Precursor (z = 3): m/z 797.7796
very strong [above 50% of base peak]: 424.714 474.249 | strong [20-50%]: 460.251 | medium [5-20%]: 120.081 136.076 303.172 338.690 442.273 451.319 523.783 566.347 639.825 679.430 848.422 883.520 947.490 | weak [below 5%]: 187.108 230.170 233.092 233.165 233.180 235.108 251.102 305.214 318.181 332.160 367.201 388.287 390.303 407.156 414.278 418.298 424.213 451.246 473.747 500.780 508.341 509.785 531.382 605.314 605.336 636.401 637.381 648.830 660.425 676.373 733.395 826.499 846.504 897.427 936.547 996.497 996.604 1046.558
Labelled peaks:
b5^2 424.714
b6^2 474.249
y1 451.319
y2 566.347
b7^2 523.783
b1 442.273
imm(Y) 136.076
b5 848.422
b9-H2O^2 639.825
y5 883.520
y3 679.430
b6 947.490
b3^2 338.690
imm(F) 120.081
b2^2 303.172
intact tag 305.214
b7 1046.558
b4^2 367.201
b2 605.336
b3 676.373
y4 826.499
a1 414.278
y6 996.604
internal YS-H2O 233.092
internal YAGD 407.156
b8^2 605.314
internal YS 251.102
internal IGF 318.181
internal YA 235.108
internal SV 187.108
b9^2 648.830
b4 733.395
Matches: {"[TMTpro]-HYAGDVVYSVIGFIDK[TMTpro]": "99%"}
Modified residues: a TMTpro tag on the N-terminus and a TMTpro tag on K16; Formula: C100[13C]14H173N21[15N]4O30; Calculated monoisotopic mass: 2390.3131 Da; Error: +1.6 ppm; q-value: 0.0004; Order not shown by the fragments: none

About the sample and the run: The specimen is from Rattus norvegicus. Experimental condition: material: whole brain. The digesting enzyme was trypsin. Setup: Orbitrap Fusion, HCD.